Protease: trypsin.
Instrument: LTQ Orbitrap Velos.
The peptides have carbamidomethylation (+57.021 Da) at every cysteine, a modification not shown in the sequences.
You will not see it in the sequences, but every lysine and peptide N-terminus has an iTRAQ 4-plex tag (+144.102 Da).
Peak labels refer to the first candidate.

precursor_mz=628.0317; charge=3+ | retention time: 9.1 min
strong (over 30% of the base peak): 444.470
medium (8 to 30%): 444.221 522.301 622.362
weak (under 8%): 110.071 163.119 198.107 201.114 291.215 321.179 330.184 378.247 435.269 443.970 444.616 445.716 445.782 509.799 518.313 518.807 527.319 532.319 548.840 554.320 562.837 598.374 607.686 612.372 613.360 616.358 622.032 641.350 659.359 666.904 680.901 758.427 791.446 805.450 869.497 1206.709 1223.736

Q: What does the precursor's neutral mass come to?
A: It is 1881.073 Da, since (m/z − 1.00728) × 3 gives that value.

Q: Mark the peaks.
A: 291.215 = y1 | 378.247 = y2 | 435.269 = y3 | 522.301 = y4 | 659.359 = y5 | 330.184 = y5²⁺ | 758.427 = y6 | 791.446 = y14²⁺ | 527.319 = b8²⁺ | 562.837 = b9²⁺ | 1223.736 = b10 | 612.372 = b10²⁺ | 680.901 = b11²⁺ | 641.350 = y5-H2O | 321.179 = y5-H2O²⁺ | 518.313 = b8-H2O²⁺ | 518.807 = b8-NH3²⁺ | 554.320 = b9-NH3²⁺ | 1206.709 = b10-NH3 | 622.032 = precursor-H2O³⁺ | 622.362 = precursor-NH3³⁺ | 110.071 = immonium H

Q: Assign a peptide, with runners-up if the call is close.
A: RPRPTTVTAVHSGSK
Chance of being right: 99%
Close rivals: none